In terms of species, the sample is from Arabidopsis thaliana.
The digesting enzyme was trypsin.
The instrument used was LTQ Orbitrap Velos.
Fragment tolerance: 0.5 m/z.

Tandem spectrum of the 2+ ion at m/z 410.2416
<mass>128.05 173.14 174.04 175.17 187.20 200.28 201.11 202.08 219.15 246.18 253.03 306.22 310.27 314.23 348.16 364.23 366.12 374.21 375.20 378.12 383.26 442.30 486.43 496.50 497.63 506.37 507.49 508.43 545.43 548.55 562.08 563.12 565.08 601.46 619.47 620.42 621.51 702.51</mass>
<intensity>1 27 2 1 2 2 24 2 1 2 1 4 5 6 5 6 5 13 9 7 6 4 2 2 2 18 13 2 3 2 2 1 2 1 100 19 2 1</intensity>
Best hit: TVLSIMR (confidence 95%)
Calculated mass: 818.4684 Da
Error: +0.3 ppm
Explained intensity: 68%
Bond coverage: 3 of 6
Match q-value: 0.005
Assigned peaks: 306.22 -> y2, 506.37 -> y4, 619.47 -> y5, 310.27 -> y5^2+, 201.11 -> b2, 314.23 -> b3, 383.26 -> b4-H2O, 173.14 -> a2, 620.42 -> y5 isotope